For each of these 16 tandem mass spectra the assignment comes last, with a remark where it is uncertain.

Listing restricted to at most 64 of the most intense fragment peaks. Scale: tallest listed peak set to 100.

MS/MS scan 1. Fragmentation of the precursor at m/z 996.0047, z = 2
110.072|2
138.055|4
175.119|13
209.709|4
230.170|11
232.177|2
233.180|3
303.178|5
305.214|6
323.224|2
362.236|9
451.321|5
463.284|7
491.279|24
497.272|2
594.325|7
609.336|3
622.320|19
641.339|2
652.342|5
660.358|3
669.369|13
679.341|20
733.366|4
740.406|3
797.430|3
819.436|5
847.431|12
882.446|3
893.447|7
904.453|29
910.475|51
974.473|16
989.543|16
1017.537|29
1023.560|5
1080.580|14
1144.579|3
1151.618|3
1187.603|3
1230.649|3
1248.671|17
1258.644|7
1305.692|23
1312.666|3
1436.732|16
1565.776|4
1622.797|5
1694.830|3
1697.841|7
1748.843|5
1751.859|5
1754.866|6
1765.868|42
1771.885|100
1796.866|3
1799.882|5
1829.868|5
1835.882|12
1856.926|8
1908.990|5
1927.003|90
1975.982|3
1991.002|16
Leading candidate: (tmtpro)-GEMGPAGIP(ox)GAP(ox)GLM(ox)GAR
ID confidence: 0.75
Other contenders: -
Annotated peaks:
y1 175.12
y3 303.18
whole tag 305.21
b1 362.24
a2 463.28
b2 491.28
a3 594.33
b3 622.32
y7-CH4SO 669.37
b4 679.34
y7 733.37
y8-CH4SO 740.41
y9-CH4SO 797.43
a6 819.44
b6 847.43
b7 904.45
y10-CH4SO 910.48
y10 974.47
a8 989.54
b8 1017.54
y11-CH4SO 1023.56
y12-CH4SO 1080.58
y12 1144.58
y13-CH4SO 1151.62
b10 1187.60
a11 1230.65
y14-CH4SO 1248.67
b11 1258.64
y15-CH4SO 1305.69
y14 1312.67
y16-CH4SO 1436.73
y17-CH4SO 1565.78
parent 1991.00

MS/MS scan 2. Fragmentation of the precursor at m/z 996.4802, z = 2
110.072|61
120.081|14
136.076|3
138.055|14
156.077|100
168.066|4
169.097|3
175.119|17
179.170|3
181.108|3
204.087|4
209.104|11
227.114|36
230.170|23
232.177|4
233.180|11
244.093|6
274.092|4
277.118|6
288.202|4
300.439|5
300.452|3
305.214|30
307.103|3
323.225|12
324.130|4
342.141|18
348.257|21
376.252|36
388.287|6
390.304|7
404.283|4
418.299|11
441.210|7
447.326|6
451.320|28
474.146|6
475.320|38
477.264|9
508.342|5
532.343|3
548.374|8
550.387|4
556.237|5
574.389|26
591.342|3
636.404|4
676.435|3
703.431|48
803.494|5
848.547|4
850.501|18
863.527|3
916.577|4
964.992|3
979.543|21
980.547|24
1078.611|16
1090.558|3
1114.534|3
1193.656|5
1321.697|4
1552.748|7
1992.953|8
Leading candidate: (tmtpro)-AVVEFEVNEDDVDAH
ID confidence: 0.99
Other contenders: -
Chemical formula: C80[13C]7H131N19[15N]2O32; Order not fixed by the main ion series: N8-E9
Annotated peaks:
Imm-H 110.07
Imm-F 120.08
y1 156.08
y2-H2O 209.10
y2 227.11
internal-NE 244.09
internal-EF 277.12
whole tag 305.21
y3-H2O 324.13
y3 342.14
a1 348.26
b1 376.25
y4 441.21
a2 447.33
internal-NEDD 474.15
b2 475.32
y5 556.24
b3 574.39
b4 703.43
b5 850.50
b6 979.54
b6+i 980.55
b7 1078.61
b9 1321.70

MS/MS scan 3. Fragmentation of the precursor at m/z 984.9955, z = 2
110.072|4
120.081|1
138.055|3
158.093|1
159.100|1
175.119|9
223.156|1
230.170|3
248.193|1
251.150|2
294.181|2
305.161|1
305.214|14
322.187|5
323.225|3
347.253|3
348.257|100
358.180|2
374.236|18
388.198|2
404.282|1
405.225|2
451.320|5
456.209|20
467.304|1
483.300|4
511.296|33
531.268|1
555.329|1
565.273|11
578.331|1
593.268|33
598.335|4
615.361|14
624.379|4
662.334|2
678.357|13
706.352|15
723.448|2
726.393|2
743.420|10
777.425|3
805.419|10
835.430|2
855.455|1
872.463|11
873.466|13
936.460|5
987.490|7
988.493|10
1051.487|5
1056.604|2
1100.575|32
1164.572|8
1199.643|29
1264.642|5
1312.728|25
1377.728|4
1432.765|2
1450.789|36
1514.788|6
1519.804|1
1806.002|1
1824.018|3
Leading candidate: [+304.2071]-C[+47.9847]HLVIDEQPLM[+15.9949]FR
ID confidence: 0.35
Other contenders: [+304.2071]-C[+47.9847]HLVIDEQP[+15.9949]LMFR [0.05]
The peaks do not settle the modification site.
Annotated peaks, assuming the first:
Imm-H 110.07
Imm-F 120.08
y1-NH3 158.09
y1 175.12
y2-NH3 305.16
whole tag 305.21
y2 322.19
internal-PLM[+15.9949] 358.18
y3-CH4SO 405.23
b1 456.21
a2 565.27
b2 593.27
y5-CH4SO 615.36
y5-NH3 662.33
a3 678.36
b3 706.35
y6-CH4SO 743.42
a4 777.43
b4 805.42
y7-CH4SO 872.46
y7 936.46
y8-CH4SO 987.49
y8 1051.49
y9-CH4SO 1100.58
y9 1164.57
y10-CH4SO 1199.64
y11-CH4SO 1312.73

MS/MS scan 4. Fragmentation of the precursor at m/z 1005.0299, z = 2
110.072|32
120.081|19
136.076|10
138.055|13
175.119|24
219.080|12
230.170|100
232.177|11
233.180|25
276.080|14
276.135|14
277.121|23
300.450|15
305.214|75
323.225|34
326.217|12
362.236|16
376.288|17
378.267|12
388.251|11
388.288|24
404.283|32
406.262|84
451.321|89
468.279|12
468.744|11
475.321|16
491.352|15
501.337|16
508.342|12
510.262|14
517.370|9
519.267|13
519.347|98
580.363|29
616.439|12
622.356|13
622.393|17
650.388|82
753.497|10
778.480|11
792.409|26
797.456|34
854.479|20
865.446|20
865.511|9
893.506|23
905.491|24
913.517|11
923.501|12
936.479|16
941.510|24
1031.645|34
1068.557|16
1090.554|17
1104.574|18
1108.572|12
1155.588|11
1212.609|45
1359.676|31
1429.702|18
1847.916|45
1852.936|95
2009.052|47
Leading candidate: (tmtpro)-TLMFGSYLD(-h2o)DEK(tmtpro)
ID confidence: 0.45
Other contenders: (tmtpro)-TLMFGSYLDD(-h2o)EK(tmtpro) [0.45]
The peaks do not settle the modification site.
Annotated peaks, assuming the first:
Imm-F 120.08
Imm-Y 136.08
whole tag 305.21
a1 378.27
b1 406.26
y1 451.32
a2 491.35
b2-H2O 501.34
b2 519.35
y2 580.36
a3 622.39
b3 650.39
y4 792.41
b4 797.46
b5 854.48
y5 905.49
a6 913.52
b6-H2O 923.50
b6 941.51
y6 1068.56
b7 1104.57
y7 1155.59
y8 1212.61
y9 1359.68
b10 1429.70
parent 2009.05

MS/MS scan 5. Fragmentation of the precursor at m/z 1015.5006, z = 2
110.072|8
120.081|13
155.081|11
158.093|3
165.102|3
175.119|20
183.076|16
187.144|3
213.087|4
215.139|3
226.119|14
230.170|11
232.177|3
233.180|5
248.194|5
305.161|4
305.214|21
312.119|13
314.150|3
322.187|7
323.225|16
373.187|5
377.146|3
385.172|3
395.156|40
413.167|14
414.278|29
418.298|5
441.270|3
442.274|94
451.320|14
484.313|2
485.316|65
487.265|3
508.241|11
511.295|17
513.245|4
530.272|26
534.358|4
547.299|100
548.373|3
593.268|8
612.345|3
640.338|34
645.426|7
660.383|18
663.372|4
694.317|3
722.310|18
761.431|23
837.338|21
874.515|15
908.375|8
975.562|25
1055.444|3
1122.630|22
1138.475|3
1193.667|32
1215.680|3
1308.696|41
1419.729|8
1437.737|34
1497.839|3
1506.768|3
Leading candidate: [+304.2071]-HC[+47.9847]EDAFTLTIPQFR
ID confidence: 0.40
Other contenders: -
Annotated peaks:
Imm-H 110.07
Imm-F 120.08
y1-NH3 158.09
y1 175.12
internal-TL-CO 187.14
internal-TL 215.14
internal-PQ 226.12
y2-NH3 305.16
whole tag 305.21
y2 322.19
internal-PQF 373.19
a1 414.28
b1 442.27
y4-NH3 530.27
y4 547.30
b2 593.27
y5 660.38
a3 694.32
b3 722.31
y6 761.43
b4 837.34
y7 874.52
b5 908.38
y8 975.56
b6 1055.44
y9 1122.63
b7-H2O 1138.48
y10 1193.67
y11 1308.70
y12-H2O 1419.73
y12 1437.74

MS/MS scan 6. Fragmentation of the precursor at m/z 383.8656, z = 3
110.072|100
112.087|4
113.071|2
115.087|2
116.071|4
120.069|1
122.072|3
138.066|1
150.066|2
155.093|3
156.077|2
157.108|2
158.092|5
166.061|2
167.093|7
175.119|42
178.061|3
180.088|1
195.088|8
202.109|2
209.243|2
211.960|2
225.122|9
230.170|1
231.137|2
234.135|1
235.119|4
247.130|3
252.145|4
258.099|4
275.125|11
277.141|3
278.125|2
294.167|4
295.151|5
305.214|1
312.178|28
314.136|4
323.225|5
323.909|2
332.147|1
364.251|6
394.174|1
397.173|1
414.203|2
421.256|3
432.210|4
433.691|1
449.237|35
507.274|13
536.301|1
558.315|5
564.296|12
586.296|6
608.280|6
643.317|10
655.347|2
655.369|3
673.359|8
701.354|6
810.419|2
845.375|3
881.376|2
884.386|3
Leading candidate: (tmtpro)-SDGHHHR
ID confidence: 0.98
Other contenders: -
Chemical formula: C41[13C]7H73N17[15N]2O14; Order not fixed by the main ion series: S1-D2
Annotated peaks:
Imm-H 110.07
Imm-R-NH3 112.09
y1-H2O 157.11
y1-NH3 158.09
internal-GH-CO 167.09
y1 175.12
internal-GH 195.09
y3(2+) 225.12
internal-HH-CO 247.13
internal-HH 275.13
y2-H2O 294.17
y2-NH3 295.15
whole tag 305.21
y2 312.18
internal-GHH 332.15
a1 364.25
y3-NH3 432.21
y3 449.24
b2 507.27
a3 536.30
b3 564.30
y4 586.30
y5 643.32
a4 673.36
b4 701.35

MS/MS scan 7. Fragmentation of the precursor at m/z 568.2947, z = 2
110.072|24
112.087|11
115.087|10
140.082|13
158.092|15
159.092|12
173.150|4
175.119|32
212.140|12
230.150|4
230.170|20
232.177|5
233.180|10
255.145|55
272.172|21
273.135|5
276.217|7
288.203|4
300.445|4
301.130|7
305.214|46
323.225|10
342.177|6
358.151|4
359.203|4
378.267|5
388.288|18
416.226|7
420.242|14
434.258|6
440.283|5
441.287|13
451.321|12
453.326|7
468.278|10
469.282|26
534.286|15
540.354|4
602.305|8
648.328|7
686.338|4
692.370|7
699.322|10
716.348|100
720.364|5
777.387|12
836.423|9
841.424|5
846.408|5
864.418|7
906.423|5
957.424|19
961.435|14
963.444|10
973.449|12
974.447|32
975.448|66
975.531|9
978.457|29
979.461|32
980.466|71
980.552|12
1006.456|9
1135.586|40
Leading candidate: (tmtpro)-N(deam)NWGSPR
ID confidence: 0.99
Other contenders: -
Chemical formula: C43[13C]7H75N13[15N]2O15; Order not fixed by the main ion series: none
Annotated peaks:
Imm-R-NH3 112.09
y1-NH3 158.09
Imm-W 159.09
y1 175.12
y2-NH3 255.15
y2 272.17
whole tag 305.21
y3-NH3 342.18
internal-NWG 358.15
y3 359.20
y4 416.23
b1 420.24
b2 534.29
y5 602.31
a3 692.37
y6-NH3 699.32
y6 716.35
b3 720.36
b4 777.39
a5 836.42
b5-H2O 846.41
b5 864.42
parent 1135.59

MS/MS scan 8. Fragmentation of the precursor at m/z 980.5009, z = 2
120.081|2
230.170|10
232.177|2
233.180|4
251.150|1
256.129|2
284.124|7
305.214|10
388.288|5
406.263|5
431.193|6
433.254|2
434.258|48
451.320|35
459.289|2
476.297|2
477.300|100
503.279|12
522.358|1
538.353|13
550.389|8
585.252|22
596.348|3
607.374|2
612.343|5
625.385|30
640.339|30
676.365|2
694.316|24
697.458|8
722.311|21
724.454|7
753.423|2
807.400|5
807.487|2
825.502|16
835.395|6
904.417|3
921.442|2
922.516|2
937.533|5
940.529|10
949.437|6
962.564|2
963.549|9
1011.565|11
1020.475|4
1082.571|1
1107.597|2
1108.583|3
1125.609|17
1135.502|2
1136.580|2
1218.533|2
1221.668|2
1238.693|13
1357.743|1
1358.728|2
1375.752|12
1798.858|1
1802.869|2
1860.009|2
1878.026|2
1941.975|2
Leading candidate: [+304.2071]-EC[+47.9847]HLNADTVSSK[+304.2071]
ID confidence: 0.40
Other contenders: -
Annotated peaks:
internal-HL 251.15
whole tag 305.21
a1 406.26
b1 434.26
y1 451.32
y2 538.35
b2 585.25
y3-H2O 607.37
y3 625.39
a3 694.32
b3 722.31
y4 724.45
a4 807.40
y5-H2O 807.49
y5 825.50
b4 835.40
a5 921.44
y6-H2O 922.52
y6 940.53
b5 949.44
y7 1011.57
b6 1020.48
y8-H2O 1107.60
y8-NH3 1108.58
y8 1125.61
b7 1135.50
b8-H2O 1218.53
y9-NH3 1221.67
y9 1238.69
y10-H2O 1357.74
y10-NH3 1358.73
y10 1375.75

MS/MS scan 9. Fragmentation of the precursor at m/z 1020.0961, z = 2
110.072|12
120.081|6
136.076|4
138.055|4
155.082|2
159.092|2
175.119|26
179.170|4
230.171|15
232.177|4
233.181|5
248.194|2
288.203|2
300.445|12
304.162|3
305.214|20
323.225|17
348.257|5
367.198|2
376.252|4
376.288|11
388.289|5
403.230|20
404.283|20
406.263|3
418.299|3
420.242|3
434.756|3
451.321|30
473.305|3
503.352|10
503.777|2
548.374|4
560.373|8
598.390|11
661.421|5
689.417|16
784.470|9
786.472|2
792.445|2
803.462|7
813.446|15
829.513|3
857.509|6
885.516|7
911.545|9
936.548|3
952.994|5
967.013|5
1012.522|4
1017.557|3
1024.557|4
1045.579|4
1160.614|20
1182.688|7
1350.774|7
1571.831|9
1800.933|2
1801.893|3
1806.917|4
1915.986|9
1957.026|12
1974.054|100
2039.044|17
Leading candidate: (tmtpro)-VVGEPAPTVTWFK(tmtpro)
ID confidence: 0.99
Other contenders: -
Chemical formula: C85[13C]14H153N17[15N]4O24; Order not fixed by the main ion series: P7-V9
Annotated peaks:
Imm-F 120.08
Imm-W 159.09
whole tag 305.21
internal-PAPT 367.20
a1 376.29
b1 404.28
y1 451.32
b2 503.35
b3 560.37
y2 598.39
a4 661.42
b4 689.42
y3 784.47
b5 786.47
a6 829.51
b6 857.51
y4 885.52
b7-H2O 936.55
y7 1182.69
y9 1350.77

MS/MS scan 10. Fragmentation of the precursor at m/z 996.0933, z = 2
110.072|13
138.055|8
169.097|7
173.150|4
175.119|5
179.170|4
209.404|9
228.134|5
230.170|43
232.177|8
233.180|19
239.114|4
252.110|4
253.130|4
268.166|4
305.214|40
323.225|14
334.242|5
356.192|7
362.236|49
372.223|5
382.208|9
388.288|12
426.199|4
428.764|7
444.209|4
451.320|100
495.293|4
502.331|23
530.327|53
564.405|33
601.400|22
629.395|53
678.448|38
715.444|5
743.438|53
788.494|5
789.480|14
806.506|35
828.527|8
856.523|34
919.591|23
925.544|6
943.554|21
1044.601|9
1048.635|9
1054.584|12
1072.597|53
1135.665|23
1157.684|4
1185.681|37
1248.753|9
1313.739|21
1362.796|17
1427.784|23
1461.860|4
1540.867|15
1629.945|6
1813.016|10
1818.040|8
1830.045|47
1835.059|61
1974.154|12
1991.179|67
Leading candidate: (tmtpro)-GPAVNLSEIQNIK(tmtpro)
ID confidence: 0.99
Other contenders: -
Chemical formula: C76[13C]14H153N19[15N]4O26; Order not fixed by the main ion series: P2-A3
Annotated peaks:
internal-PA 169.10
internal-NL 228.13
internal-PAV 268.17
whole tag 305.21
a1 334.24
internal-IQN 356.19
b1 362.24
internal-PAVN 382.21
internal-NLSE 444.21
y1 451.32
internal-PAVNL 495.29
a3 502.33
b3 530.33
y2 564.41
a4 601.40
b4 629.40
y3 678.45
a5 715.44
b5 743.44
y4-H2O 788.49
y4-NH3 789.48
y4 806.51
a6 828.53
b6 856.52
y5 919.59
b7-H2O 925.54
b7 943.55
a8 1044.60
y6 1048.64
b8-H2O 1054.58
b8 1072.60
y7 1135.67
a9 1157.68
b9 1185.68
y8 1248.75
b10 1313.74
y9 1362.80
b11 1427.78
y10 1461.86
b12 1540.87
y12 1629.95
parent 1991.18

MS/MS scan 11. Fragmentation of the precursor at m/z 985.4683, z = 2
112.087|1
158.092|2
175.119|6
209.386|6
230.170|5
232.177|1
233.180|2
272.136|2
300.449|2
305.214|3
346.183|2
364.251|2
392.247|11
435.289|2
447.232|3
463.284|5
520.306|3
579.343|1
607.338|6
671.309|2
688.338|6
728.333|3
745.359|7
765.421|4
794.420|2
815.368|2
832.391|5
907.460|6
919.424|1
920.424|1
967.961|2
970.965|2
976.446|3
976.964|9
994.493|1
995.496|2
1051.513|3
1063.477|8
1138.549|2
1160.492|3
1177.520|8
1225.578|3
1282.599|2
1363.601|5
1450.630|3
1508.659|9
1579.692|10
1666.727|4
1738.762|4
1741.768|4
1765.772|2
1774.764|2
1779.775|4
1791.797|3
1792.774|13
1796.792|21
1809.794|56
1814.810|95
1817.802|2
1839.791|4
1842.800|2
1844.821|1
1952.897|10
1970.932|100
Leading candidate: (tmtpro)-SAGSWNSGSSGPGSTGNR
ID confidence: 0.99
Other contenders: -
Chemical formula: C73[13C]7H125N25[15N]2O31; Order not fixed by the main ion series: P12-S14, G16-N17
Annotated peaks:
Imm-R-NH3 112.09
y1-NH3 158.09
y1 175.12
y2-NH3 272.14
whole tag 305.21
y3 346.18
a1 364.25
b1 392.25
a2 435.29
y4 447.23
b2 463.28
b3 520.31
a4 579.34
b4 607.34
y7-NH3 671.31
y7 688.34
y8-NH3 728.33
y8 745.36
y9-NH3 815.37
y9 832.39
b6 907.46
y10 919.42
y10+i 920.42
y11 976.45
parent-NH3(2+) 976.96
b7 994.49
b8 1051.51
y12 1063.48
b9 1138.55
y13-NH3 1160.49
y13 1177.52
b10 1225.58
b11 1282.60
y14 1363.60
y15 1450.63

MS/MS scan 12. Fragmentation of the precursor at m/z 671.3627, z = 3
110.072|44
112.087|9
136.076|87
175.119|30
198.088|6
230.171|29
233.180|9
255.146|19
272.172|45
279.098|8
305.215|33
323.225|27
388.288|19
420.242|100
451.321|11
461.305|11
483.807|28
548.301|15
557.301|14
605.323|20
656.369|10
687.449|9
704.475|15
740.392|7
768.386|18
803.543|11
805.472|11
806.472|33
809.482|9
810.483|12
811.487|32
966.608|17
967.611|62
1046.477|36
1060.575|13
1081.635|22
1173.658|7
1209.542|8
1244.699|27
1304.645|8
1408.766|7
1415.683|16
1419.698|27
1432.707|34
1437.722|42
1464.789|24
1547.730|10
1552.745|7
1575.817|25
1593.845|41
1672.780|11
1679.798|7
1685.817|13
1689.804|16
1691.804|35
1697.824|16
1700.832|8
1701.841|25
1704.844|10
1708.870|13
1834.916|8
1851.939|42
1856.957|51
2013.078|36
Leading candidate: (tmtpro)-N(deam)QGYYDYVK(tmtpro)PR
ID confidence: 0.99
Other contenders: -
Chemical formula: C80[13C]14H140N18[15N]4O26; Order not fixed by the main ion series: none
Annotated peaks:
Imm-R-NH3 112.09
Imm-Y 136.08
y1 175.12
y2-NH3 255.15
y2 272.17
whole tag 305.22
b1 420.24
y5(2+) 483.81
b2 548.30
b3 605.32
y3-NH3 687.45
y3 704.48
a4 740.39
b4 768.39
y4 803.54
y5 966.61
b6 1046.48
y6 1081.64
b7 1209.54
y7 1244.70
y9 1464.79
y10-NH3 1575.82

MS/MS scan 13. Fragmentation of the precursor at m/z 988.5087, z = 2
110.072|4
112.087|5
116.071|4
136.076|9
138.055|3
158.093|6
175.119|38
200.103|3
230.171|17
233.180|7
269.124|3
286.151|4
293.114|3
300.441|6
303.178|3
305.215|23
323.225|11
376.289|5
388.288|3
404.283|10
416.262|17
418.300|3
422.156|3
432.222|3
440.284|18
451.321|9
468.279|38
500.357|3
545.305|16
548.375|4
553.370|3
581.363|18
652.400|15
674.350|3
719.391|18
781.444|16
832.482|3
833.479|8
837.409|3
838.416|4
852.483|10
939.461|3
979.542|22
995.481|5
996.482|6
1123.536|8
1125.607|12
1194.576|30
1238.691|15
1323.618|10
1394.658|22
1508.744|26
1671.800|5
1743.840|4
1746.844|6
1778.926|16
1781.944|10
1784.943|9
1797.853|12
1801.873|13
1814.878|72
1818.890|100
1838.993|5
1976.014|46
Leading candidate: (tmtpro)-YLAEAQGTYEELQR selected as M+1
ID confidence: 0.99
Other contenders: -
Chemical formula: C81[13C]7H136N20[15N]2O29; Order not fixed by the main ion series: G7-T8
Annotated peaks:
Imm-R-NH3 112.09
Imm-Y 136.08
y1-NH3 158.09
y1 175.12
y2-NH3 286.15
y2 303.18
whole tag 305.22
y3 416.26
internal-YEE 422.16
a1 440.28
b1 468.28
y4 545.31
a2 553.37
b2 581.36
b3 652.40
y5 674.35
b4 781.44
y6 837.41
y6+i 838.42
b5 852.48
y8 995.48
y8+i 996.48
y9 1123.54
y10 1194.58
y11 1323.62
y12 1394.66

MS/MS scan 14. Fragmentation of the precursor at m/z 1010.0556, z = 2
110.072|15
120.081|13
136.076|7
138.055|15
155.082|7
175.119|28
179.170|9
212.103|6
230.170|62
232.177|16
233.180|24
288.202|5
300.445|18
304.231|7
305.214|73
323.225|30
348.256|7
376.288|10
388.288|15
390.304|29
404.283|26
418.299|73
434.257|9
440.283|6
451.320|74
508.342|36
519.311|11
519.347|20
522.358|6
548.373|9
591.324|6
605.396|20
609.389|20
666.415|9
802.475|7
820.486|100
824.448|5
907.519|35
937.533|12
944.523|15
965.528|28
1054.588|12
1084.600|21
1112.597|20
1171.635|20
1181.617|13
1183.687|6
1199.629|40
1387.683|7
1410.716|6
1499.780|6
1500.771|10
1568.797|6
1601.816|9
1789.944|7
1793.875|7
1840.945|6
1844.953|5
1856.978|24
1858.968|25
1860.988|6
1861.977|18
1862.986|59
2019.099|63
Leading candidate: (tmtpro)-LTFD(-h2o)TTFSPNTGK(tmtpro)
ID confidence: 0.70
Other contenders: (tmtpro)-LTFDT(-h2o)TFSPNTGK(tmtpro) [0.10]; (tmtpro)-LTFDTT(-h2o)FSPNTGK(tmtpro) [0.10]
The peaks do not settle the modification site.
Annotated peaks, assuming the first:
Imm-F 120.08
internal-PN 212.10
whole tag 305.21
a1 390.30
b1 418.30
y1 451.32
y2 508.34
b2 519.35
y3 609.39
b3 666.42
y5-H2O 802.48
y5 820.49
y6 907.52
a6 937.53
b6 965.53
y7 1054.59
a7 1084.60
b7 1112.60
a8 1171.64
b8-H2O 1181.62
b8 1199.63
b10 1410.72
y11 1500.77
b12 1568.80
y12 1601.82
parent 2019.10

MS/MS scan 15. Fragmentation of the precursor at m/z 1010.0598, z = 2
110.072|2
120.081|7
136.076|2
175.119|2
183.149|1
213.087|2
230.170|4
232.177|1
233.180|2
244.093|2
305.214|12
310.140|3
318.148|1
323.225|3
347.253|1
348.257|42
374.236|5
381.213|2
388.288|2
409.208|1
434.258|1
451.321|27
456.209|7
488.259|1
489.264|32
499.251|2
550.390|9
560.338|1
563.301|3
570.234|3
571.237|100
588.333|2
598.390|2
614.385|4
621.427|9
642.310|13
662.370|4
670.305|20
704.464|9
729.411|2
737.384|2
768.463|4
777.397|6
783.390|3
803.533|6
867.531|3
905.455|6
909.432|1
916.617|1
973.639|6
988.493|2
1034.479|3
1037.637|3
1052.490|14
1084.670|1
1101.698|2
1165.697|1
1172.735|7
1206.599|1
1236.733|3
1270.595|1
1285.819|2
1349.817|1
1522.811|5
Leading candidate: [+304.2071]-C[+47.9847]DVIAQGIVM[+15.9949]AVK[+304.2071]
ID confidence: 0.40
Other contenders: -
Annotated peaks:
whole tag 305.21
internal-VM[+15.9949]A 318.15
y1 451.32
b1 456.21
y2 550.39
b2 571.24
y3 621.43
a3 642.31
b3 670.31
y4-CH4SO 704.46
y4 768.46
b4 783.39
y5-CH4SO 803.53
y5 867.53
y6-CH4SO 916.62
y7-CH4SO 973.64
y7 1037.64
y8-CH4SO 1101.70
y8 1165.70
y9-CH4SO 1172.74
y9 1236.73
y10-CH4SO 1285.82
y10 1349.82

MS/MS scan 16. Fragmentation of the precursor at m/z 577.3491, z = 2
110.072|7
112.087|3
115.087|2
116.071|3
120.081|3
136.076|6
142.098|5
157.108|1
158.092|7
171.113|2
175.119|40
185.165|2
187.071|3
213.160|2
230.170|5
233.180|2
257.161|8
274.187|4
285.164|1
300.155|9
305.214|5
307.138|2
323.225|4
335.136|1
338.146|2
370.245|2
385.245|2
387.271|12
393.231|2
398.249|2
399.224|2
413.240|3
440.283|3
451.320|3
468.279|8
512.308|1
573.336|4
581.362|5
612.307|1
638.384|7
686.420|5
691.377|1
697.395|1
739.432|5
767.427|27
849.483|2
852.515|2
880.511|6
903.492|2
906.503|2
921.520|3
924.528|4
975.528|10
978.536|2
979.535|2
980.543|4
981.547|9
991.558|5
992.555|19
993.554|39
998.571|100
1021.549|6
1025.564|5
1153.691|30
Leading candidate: (tmtpro)-YLGELVR
ID confidence: 0.50
Other contenders: (tmtpro)-YLGEIVR [0.50]
Leucine and isoleucine cannot be told apart here.
Annotated peaks, assuming the first:
Imm-R-NH3 112.09
Imm-Y 136.08
y1-H2O 157.11
y1-NH3 158.09
y1 175.12
y2-NH3 257.16
y2 274.19
internal-LGE 300.16
whole tag 305.21
y3-NH3 370.25
y3 387.27
internal-GELV 399.22
internal-LGEL 413.24
a1 440.28
b1 468.28
y5 573.34
b2 581.36
b3 638.38
y6 686.42
a4 739.43
b4 767.43
a5 852.52
b5 880.51
parent 1153.69

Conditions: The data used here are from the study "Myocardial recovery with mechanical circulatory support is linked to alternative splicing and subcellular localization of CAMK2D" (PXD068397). The material is from Homo sapiens. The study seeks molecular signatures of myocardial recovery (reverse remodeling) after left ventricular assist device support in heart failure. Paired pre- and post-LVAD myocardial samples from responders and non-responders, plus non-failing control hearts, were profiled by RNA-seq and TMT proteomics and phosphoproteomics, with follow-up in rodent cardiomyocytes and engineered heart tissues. The peptides come from proteins digested with trypsin. Spectrometer: Q Exactive HF-X. Processing: isotope clusters collapsed and converted to charge 1; other peaks left as measured.